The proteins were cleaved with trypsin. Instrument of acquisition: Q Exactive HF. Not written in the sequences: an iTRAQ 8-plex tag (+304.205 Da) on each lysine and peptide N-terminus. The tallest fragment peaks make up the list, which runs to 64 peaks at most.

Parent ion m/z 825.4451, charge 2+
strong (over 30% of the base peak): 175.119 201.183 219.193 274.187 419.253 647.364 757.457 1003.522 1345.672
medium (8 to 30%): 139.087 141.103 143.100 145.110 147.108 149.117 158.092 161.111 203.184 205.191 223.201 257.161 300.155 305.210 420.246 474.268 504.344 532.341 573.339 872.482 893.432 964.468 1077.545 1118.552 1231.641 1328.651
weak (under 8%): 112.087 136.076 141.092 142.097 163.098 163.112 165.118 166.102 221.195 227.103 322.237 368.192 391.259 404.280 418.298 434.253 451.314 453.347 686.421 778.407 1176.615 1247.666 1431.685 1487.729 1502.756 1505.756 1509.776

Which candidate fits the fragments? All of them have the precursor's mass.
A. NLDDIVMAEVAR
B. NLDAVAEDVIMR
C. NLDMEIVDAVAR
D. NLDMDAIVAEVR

Which one? D, NLDMDAIVAEVR.

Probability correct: 0.99
Peaks accounted for: 175.12 y1 | 274.19 y2 | 474.27 y4 | 573.34 y5 | 686.42 y6 | 757.46 y7 | 872.48 y8 | 1003.52 y9 | 1118.55 y10 | 1231.64 y11 | 419.25 b1 | 532.34 b2 | 647.36 b3 | 778.41 b4 | 893.43 b5 | 964.47 b6 | 1077.55 b7 | 1176.62 b8 | 1247.67 b9 | 158.09 y1-NH3 | 257.16 y2-NH3 | 391.26 a1 | 504.34 a2 | 300.16 internal DAI | 112.09 immonium R-NH3